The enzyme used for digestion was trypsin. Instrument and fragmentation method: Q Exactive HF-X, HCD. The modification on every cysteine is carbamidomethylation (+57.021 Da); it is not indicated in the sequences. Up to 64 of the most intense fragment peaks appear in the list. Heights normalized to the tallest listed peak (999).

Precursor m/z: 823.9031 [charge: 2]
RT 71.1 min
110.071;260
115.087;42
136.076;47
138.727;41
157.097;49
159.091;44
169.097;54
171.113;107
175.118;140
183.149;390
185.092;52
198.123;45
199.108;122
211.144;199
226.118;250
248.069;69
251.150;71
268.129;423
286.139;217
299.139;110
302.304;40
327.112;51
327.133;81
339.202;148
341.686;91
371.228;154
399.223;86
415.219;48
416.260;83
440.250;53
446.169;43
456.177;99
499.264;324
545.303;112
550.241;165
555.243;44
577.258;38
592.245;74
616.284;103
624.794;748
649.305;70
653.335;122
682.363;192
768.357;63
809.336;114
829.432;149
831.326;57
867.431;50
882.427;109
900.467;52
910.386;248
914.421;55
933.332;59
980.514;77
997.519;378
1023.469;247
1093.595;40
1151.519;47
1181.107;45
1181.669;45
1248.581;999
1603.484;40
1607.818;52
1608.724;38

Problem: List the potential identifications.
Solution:
  TSPIPQLTCVGSACR (firm, 98%)

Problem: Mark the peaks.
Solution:
1248.581	y11
624.794	y11 2+
268.129	b3-H2O
183.149	int. PI-CO
226.118	int. PQ
910.386	y8
1023.469	y9
286.139	b3
211.144	int. PI
550.241	y5
371.228	a4
339.202	int. IPQ
175.118	y1
809.336	y7
616.284	y11-NH3 2+
399.223	b4
649.305	y6
440.250	int. PQLT
185.092	int. SP
157.097	int. VG
1151.519	y10
198.123	int. PQ-CO

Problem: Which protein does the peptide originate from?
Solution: Store-operated calcium entry-associated regulatory factor (A0A0F7SUA0), residues 49 to 63.

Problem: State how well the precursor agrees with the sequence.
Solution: 0.0 ppm, based on a calculated m/z of 823.9031.

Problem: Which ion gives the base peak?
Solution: The identity of the m/z 1248.581 peak is y11: the last 11 residues (PQLTCVGSACR), charge 1+.

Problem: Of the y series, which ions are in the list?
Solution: y1, y5, y6, y7, y8, y9, y10 and y11.